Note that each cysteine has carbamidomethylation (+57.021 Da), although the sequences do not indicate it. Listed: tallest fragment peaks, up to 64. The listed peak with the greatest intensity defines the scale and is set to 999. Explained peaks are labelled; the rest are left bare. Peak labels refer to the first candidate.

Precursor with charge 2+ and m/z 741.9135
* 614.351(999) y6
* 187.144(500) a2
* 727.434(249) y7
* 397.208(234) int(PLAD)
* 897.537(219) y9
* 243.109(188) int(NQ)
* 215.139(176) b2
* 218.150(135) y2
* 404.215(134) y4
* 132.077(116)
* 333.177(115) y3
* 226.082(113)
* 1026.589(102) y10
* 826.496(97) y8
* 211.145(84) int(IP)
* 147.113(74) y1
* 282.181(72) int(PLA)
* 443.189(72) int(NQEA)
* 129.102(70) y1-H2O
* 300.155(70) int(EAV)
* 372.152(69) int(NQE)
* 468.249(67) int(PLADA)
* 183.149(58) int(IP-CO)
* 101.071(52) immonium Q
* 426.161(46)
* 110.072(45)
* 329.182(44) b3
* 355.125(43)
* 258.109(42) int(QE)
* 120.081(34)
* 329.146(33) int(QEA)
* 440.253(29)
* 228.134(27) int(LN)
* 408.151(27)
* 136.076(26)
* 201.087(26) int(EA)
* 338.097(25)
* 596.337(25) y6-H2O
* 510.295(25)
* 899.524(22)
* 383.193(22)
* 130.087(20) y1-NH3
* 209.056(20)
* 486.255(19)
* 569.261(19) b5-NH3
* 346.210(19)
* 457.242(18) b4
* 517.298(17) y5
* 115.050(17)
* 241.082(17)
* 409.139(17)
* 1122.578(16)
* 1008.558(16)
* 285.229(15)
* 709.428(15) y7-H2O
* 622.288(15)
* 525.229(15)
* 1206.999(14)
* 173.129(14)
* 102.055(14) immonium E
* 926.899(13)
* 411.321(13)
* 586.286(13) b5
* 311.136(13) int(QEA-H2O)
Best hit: TLNQEAVIPLADAK 99%
Modified residues: none | Chemical formula: C65H111N17O22 | Monoisotopic mass: 1481.8090 Da | Share of listed intensity explained: 84% | Cleavages seen: 12 of 13 | Protein match: Uncharacterized protein (TPE_2369, S6A1Q5) | Position in protein: 153-166 | Neutral mass: 1481.812 Da

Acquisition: Conditions of this sample: organism: Treponema pedis; material: cell pellet. enzyme=trypsin. Acquired on Q Exactive.